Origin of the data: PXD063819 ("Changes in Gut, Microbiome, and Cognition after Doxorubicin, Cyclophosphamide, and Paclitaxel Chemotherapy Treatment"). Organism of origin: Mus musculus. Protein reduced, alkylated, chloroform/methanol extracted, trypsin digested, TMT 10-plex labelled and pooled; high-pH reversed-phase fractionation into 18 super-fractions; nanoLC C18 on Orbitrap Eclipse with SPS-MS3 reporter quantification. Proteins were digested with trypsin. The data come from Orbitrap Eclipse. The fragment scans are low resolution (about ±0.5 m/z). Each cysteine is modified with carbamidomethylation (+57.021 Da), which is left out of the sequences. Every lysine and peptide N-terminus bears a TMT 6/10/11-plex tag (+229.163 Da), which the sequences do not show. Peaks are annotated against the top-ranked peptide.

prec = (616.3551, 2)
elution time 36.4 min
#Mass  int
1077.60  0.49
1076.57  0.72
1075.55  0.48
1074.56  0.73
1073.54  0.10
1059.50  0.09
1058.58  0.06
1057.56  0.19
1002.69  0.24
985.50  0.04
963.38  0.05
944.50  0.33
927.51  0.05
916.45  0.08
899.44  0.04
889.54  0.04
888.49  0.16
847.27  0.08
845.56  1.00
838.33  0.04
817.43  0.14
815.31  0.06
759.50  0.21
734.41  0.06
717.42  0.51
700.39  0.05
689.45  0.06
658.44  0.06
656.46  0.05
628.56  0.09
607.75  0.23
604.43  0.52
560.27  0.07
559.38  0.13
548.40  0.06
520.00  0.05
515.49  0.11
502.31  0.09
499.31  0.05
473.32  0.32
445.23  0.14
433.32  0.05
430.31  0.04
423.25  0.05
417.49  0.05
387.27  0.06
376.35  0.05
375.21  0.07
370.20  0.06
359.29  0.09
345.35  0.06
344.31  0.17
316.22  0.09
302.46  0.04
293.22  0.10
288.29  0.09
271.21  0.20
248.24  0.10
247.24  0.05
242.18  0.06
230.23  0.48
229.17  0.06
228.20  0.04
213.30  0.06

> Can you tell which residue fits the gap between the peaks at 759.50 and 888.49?
The gap comes to 128.99. The residue that fits is glutamate (E), residue mass 129.04.

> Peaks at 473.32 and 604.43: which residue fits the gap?
Spacing 131.11 -> methionine (M), residue mass 131.04.

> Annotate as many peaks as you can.
y2 +LR (288.29); y3 +V (387.27); y4 +Q (515.49); y5 +L (628.56); y6 +M (759.50); y7 +E (888.49); b1 +N (344.31); b2 +E (473.32); b3 +M (604.43); b4 +L (717.42); b5 +Q (845.56); b6 +V (944.50); b7 +L (1057.56); y2-NH3 (271.21); y3-NH3 (370.20); b4-NH3 (700.39); b6-NH3 (927.51); a1 (316.22); a2 (445.23); a4 (689.45); a5 (817.43); precursor-H2O(2+) (607.75); y7 iso1 (889.54); b7 iso1 (1058.58)

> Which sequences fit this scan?
NEMLQVLR (prob. 99%)